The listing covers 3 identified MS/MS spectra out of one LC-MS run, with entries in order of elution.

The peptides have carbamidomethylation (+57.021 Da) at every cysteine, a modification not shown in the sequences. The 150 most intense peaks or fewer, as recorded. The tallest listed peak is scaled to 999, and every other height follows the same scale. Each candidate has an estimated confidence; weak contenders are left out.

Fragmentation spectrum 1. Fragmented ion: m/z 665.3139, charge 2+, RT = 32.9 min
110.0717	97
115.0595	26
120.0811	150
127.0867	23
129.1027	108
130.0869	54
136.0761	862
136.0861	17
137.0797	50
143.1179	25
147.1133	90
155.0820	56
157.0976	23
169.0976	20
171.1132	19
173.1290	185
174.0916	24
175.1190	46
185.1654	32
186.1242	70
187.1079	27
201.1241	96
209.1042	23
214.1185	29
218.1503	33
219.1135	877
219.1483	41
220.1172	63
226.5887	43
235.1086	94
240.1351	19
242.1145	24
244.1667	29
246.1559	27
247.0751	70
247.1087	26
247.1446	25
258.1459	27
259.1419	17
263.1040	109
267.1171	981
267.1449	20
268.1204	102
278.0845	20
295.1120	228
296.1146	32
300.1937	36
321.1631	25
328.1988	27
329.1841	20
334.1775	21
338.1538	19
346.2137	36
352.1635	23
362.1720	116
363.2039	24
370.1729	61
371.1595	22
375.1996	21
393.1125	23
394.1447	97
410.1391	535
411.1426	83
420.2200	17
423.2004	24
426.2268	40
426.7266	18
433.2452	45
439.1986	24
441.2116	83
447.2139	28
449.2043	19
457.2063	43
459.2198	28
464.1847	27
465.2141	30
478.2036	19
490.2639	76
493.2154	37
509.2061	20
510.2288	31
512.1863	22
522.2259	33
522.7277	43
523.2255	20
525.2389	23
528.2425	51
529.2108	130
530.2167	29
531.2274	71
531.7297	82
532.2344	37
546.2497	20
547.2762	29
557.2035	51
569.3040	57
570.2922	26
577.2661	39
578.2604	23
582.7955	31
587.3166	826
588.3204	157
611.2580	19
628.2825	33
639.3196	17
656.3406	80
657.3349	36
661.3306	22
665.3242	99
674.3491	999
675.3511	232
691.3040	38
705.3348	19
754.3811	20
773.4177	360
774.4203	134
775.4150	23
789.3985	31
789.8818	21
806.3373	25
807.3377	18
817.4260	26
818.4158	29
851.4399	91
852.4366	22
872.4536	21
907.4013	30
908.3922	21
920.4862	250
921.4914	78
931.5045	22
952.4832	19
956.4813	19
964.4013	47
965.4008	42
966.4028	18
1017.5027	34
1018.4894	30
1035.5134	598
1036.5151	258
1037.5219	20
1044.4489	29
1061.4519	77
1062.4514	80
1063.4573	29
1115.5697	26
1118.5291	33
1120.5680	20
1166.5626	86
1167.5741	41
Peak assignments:
120.0811 imm. F
127.0867 int PG-CO
129.1027 y1-H2O
130.0869 y1-NH3
136.0761 imm. Y
137.0797 imm. Y 13C
147.1133 y1
155.0820 int PG
169.0976 int VS-H2O
187.1079 int VS
201.1241 y2-NH3
218.1503 y2
219.1483 int FV-CO
235.1086 int DF-CO
242.1145 int SPG
247.0751 int MD
247.1446 int FV
263.1040 int DF
267.1171 a2
268.1204 a2 13C
295.1120 b2
296.1146 b2 13C
328.1988 y3-H2O
329.1841 y3-NH3
334.1775 int FVS
346.2137 y3
362.1720 int DFV
370.1729 int PGSQ
394.1447 int MDF
410.1391 b3
411.1426 b3 13C
433.2452 y4
441.2116 int PGSQA
449.2043 int DFVS
490.2639 y5
493.2154 int MDFV
529.2108 a4
530.2167 a4 13C
557.2035 b4
569.3040 y6-H2O
570.2922 y6-NH3
587.3166 y6
588.3204 y6 13C
656.3406 y7-H2O
674.3491 y7
675.3511 y7 13C
773.4177 y8
774.4203 y8 13C
920.4862 y9
921.4914 y9 13C
1017.5027 y10-H2O
1018.4894 y10-NH3
1035.5134 y10
1036.5151 y10 13C
1037.5219 y10 13C2
1166.5626 y11
1167.5741 y11 13C
Rank 1: YMDFVSPGSQAK (confidence 99%)
Calculated mass: 1328.6071 Da | Measured neutral mass: 1328.613 Da | Stretches of unproven order: none

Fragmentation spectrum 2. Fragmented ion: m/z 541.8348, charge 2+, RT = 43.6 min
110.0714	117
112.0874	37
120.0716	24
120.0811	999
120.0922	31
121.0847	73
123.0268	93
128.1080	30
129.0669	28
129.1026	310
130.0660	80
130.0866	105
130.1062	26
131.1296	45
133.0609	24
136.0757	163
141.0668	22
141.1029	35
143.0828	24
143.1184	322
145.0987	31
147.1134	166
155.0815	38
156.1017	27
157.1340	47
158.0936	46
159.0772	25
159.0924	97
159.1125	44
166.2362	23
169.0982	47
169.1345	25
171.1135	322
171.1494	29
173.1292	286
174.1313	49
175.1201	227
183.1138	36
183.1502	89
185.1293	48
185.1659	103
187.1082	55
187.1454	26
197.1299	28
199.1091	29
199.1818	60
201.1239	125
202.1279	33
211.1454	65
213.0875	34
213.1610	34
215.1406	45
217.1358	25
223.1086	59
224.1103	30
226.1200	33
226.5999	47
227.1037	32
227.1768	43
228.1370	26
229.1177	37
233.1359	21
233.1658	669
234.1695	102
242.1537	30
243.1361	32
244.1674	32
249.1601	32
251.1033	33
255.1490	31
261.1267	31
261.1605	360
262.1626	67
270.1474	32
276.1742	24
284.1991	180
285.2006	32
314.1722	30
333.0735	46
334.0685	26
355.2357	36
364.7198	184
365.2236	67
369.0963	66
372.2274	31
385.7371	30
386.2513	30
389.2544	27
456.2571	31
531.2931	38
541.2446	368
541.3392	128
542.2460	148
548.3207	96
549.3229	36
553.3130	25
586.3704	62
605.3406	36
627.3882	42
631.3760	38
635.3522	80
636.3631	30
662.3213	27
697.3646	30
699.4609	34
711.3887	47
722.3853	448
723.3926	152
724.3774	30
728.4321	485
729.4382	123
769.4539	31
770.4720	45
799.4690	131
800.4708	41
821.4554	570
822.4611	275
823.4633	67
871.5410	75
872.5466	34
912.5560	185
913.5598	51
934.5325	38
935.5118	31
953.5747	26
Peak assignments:
112.0874 imm. R-NH3
143.1184 a2
158.0936 y1-NH3
171.1135 b2
175.1201 y1
284.1991 b3
285.2006 b3 13C
355.2357 b4
364.7198 y6^2
365.2236 y6^2 13C
372.2274 y3-NH3
389.2544 y3
631.3760 y5
728.4321 y6
729.4382 y6 13C
799.4690 y7
800.4708 y7 13C
912.5560 y8
913.5598 y8 13C
Rank 1: AVLAPLETIR (confidence 99%)
Calculated mass: 1081.6495 Da | Measured neutral mass: 1081.655 Da | Stretches of unproven order: A1-V2, L6-E7, T8-I9
Likely co-fragmented peptide: FLVSSPYIR (2+), giving b2 261.1605, y4 548.3207, y5 635.3522, y6 722.3853, y7 821.4554

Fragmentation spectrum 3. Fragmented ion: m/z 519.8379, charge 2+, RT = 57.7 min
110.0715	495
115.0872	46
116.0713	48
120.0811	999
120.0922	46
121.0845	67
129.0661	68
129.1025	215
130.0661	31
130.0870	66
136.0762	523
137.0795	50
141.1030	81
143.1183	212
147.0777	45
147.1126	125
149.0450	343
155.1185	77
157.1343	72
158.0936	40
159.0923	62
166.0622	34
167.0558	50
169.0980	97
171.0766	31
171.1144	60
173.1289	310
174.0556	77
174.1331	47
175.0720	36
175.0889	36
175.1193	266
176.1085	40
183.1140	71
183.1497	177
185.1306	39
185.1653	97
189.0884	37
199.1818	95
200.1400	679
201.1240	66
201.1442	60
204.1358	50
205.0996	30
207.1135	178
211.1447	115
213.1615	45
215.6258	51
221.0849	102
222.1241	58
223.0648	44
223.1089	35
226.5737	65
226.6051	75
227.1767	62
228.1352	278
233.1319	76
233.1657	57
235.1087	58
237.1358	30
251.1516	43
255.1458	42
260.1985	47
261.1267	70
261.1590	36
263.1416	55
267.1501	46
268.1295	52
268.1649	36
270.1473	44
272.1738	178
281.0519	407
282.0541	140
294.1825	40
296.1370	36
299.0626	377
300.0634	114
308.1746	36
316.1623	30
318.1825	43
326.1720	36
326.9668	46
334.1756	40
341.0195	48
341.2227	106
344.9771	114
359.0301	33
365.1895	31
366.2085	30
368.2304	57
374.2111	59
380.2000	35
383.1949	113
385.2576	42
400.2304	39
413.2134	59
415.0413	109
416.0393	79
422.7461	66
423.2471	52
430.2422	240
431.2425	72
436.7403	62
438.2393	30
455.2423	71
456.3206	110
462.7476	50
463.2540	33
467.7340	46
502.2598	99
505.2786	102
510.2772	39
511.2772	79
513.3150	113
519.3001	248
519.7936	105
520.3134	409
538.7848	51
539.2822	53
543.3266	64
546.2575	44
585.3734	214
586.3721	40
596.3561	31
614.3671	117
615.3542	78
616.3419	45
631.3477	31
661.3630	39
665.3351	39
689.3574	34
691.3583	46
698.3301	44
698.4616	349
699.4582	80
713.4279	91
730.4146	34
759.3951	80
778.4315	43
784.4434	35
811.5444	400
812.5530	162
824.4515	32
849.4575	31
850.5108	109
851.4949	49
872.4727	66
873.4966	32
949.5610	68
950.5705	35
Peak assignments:
158.0936 y1-NH3
175.1193 y1
200.1400 a2
201.1442 a2 13C
228.1352 b2
341.2227 b3
368.2304 y3-NH3
385.2576 y3
585.3734 y5
586.3721 y5 13C
698.4616 y6
811.5444 y7
812.5530 y7 13C
Rank 1: NIILSLPIR (confidence 95%)
Calculated mass: 1037.6597 Da | Measured neutral mass: 1037.661 Da | Stretches of unproven order: N1-I2, S5-L6, P7-I8

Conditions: Source species: Arabidopsis thaliana. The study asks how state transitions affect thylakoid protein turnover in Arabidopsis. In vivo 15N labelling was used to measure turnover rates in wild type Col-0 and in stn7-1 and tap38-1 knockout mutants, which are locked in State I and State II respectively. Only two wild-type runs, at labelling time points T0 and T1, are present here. Thylakoid proteins reduced (TCEP), alkylated (iodoacetamide), trypsin in-solution digest, C18 desalting; nano-LC (Ultimate 3000, PepMap C18) on Orbitrap Exploris 240 with a long acetonitrile gradient; 15N metabolic labelling for turnover. The sample: strain: Col-0; genotype: wild type; treatment: 15N metabolic labelling. The proteins were cleaved with trypsin. The fragmentation method was HCD, and the measurements were made on Orbitrap Exploris 240.